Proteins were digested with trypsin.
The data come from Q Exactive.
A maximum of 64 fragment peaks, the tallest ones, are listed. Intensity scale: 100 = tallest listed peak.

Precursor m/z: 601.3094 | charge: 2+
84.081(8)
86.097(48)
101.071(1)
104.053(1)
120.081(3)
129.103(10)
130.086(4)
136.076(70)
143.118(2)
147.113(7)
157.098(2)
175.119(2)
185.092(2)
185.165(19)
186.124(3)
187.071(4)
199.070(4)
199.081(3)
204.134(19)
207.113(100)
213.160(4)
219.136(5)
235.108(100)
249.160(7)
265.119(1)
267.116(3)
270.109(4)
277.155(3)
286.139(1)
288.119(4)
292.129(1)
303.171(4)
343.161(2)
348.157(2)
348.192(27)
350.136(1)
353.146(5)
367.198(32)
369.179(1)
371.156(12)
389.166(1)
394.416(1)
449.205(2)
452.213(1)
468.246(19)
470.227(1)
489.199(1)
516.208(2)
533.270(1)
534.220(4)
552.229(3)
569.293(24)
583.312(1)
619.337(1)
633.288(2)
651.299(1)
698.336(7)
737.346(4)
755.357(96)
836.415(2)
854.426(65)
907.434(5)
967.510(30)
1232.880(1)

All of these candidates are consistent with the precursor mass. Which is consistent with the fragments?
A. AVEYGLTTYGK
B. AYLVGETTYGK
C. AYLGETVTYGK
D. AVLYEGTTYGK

Result: B, AYLVGETTYGK. Matched ions (b and y): 5 for A, 11 for B, 8 for C and 6 for D.

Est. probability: 99%
Peak annotations: a2 = 207.11, b2 = 235.11, y7 = 755.36, immonium Y = 136.08, y8 = 854.43, immonium L/I = 86.10, y3 = 367.20, y9 = 967.51, b3 = 348.19, y5 = 569.29, y4 = 468.25, int. LV-CO = 185.17, y2 = 204.13, y1-H2O = 129.10, immonium K-NH3 = 84.08, y6 = 698.34, int. YL-CO = 249.16, y1 = 147.11, y1-NH3 = 130.09, int. GET = 288.12, int. GET-H2O = 270.11, int. LV = 213.16, y7-H2O = 737.35, int. GE = 187.07, int. YL = 277.16, y2-H2O = 186.12, y8-H2O = 836.42, int. VG = 157.10, int. TY = 265.12, int. GETT = 389.17, int. VGE = 286.14, y7-H2O++ = 369.18